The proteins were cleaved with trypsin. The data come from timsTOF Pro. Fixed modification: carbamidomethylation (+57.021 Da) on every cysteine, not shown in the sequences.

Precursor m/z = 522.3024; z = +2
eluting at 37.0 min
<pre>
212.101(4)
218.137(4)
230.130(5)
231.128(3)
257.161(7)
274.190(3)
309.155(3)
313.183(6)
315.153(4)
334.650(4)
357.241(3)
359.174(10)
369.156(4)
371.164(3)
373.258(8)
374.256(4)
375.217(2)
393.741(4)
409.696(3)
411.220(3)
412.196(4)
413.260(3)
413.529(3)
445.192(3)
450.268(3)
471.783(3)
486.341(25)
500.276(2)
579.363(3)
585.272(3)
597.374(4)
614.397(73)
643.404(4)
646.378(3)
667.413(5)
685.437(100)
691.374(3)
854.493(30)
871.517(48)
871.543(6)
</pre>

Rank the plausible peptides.
1. TAWAQLVVR	almost certain, 99%

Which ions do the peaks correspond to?
y2-NH3+ = 257.161 | y2+ = 274.190 | b3+ = 359.174 | y3+ = 373.258 | b4-H2O+ = 412.196 | y8++ = 471.783 | y4+ = 486.341 | y5-NH3+ = 597.374 | y5+ = 614.397 | y6+ = 685.437 | y7-NH3+ = 854.493 | y7+ = 871.517

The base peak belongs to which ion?
m/z 685.437 is identified as y6+, representing the last 6 residues (AQLVVR), charge 1+.

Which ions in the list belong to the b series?
b3.